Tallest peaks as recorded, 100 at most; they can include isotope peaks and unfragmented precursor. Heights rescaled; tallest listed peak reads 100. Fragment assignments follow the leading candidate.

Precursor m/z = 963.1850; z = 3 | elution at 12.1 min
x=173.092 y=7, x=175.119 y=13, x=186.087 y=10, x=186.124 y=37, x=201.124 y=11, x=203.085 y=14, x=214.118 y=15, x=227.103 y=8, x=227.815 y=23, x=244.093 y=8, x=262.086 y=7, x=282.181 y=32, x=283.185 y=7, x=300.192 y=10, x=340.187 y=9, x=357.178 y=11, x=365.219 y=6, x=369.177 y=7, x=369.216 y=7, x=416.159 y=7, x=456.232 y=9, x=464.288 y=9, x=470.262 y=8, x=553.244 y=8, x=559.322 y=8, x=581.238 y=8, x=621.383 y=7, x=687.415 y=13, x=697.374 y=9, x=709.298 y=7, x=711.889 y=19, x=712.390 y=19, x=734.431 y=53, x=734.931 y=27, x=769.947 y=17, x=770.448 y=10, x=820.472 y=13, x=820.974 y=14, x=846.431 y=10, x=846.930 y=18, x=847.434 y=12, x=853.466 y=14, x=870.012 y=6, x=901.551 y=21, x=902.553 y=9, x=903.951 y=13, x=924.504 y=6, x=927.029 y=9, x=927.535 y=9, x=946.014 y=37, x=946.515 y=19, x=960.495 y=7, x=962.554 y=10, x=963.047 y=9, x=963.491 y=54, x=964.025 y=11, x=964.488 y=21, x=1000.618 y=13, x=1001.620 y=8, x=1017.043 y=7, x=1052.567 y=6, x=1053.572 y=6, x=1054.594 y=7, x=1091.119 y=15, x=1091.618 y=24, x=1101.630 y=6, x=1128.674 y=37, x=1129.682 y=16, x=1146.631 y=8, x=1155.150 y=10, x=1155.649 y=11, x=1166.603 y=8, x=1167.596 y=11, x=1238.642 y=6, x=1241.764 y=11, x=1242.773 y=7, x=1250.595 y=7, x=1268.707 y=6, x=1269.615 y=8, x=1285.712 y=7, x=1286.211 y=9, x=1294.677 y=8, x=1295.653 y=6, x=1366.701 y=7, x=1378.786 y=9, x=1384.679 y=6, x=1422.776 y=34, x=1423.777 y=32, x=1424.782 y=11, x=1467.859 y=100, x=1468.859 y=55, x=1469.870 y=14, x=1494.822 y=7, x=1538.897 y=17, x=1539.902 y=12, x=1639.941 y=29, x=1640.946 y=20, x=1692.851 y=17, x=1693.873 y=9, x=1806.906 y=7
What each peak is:
ion	m/z
y1	175.119
y4	456.232
y6	697.374
y8	853.466
y9	924.504
y10	1052.567
y11	1166.603
y12	1294.677
y16^2+	846.431
b2	201.124
b3	300.192
y6-H2O^2+	340.187
b3-H2O	282.181
b3-H2O isotope	283.185
y16^2+ isotope	846.930
y16^2+ 2nd isotope	847.434
y10 isotope	1053.572
Sequences that fit:
  ISVLSINEIINPQTAQNQAGVQLGHSR [0.98]
PTMs: none
Formula: C123H207N39O41
Theoretical neutral mass: 2886.5312 Da
Mass error: +0.7 ppm
Cleavages seen: 11 of 26
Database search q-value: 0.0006
Measured neutral mass: 2886.533 Da

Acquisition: Digested with trypsin. Source instrument: Orbitrap Exploris 240.